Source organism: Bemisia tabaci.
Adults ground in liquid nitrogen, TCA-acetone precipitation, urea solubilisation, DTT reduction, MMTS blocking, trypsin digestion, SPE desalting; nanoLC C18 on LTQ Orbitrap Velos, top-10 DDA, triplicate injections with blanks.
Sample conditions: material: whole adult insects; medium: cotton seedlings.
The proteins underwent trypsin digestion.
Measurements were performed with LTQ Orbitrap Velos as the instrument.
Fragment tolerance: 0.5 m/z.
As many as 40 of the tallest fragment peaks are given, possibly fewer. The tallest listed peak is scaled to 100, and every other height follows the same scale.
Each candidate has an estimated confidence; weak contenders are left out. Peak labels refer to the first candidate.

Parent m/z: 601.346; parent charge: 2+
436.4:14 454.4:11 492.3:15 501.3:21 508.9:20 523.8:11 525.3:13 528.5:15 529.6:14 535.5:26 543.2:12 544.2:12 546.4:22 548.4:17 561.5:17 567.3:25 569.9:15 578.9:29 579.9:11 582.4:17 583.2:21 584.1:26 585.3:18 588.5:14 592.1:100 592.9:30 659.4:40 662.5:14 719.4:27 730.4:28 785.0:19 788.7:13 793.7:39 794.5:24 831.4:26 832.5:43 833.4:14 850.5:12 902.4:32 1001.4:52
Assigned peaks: 546.4 y5, 659.4 y6, 730.4 y7, 831.4 y8, 902.4 y9, 1001.4 y10, 501.3 y10²⁺, 543.2 b6, 525.3 b6-H2O, 592.1 parent-H2O²⁺
Putative peptide: TVVATALDNGLK
Match probability: 0.99
Other contenders: nothing close
Molecular formula: C52H92N14O18; Taxon: Bemisia tabaci; Measured neutral mass: 1200.677 Da; Order not fixed by the main ion series: T1-V2, D8-K12